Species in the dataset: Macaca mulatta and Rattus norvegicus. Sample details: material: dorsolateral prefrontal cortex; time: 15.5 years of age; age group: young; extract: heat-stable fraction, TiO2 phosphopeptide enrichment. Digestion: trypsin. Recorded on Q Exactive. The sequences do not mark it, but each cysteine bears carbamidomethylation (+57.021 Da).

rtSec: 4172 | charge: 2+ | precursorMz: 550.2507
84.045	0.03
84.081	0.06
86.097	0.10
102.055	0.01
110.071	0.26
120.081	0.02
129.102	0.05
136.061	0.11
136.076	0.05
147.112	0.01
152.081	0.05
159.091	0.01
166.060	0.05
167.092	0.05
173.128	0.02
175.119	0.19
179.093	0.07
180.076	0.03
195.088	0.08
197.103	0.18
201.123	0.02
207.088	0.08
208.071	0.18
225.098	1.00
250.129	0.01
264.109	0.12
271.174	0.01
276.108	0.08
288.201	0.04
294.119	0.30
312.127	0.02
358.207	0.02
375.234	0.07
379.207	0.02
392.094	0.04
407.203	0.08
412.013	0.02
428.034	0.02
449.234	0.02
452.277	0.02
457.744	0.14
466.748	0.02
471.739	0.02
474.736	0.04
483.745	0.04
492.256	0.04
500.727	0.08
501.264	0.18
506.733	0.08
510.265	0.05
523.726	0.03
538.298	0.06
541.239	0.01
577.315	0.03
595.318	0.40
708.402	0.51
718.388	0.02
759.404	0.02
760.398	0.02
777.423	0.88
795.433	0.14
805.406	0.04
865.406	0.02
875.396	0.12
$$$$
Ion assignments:
175.119: y1 +R
288.201: y2 +I
375.234: y3 +S
538.298: y4 +Y
595.318: y5 +G
708.402: y6 +I
875.396: y7 +S[+79.9663]
506.733: y8++ +H
225.098: b2 +SH
392.094: b3 +S[+79.9663]
271.174: y2-NH3
358.207: y3-NH3
777.423: y7-H3PO4
457.744: y8-H3PO4++
207.088: b2-H2O
294.119: b3-H3PO4
407.203: b4-H3PO4
197.103: a2
501.264: parent-H3PO4++
541.239: parent-H2O++
173.128: SI-CO internal
201.123: SI internal
86.097: immonium L/I
110.071: immonium H
136.076: immonium Y
Sequence: SHS[+79.9663]IGYSIR
Match confidence: high, 99%
Mods: phosphorylation on S3
Elemental formula: C44H71N14O17P
Calculated mass: 1098.4859 Da
Precursor error: +0.8 ppm
Explained intensity: 74%
Bond coverage: 8 of 8
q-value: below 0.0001
Measured neutral mass: 1098.487 Da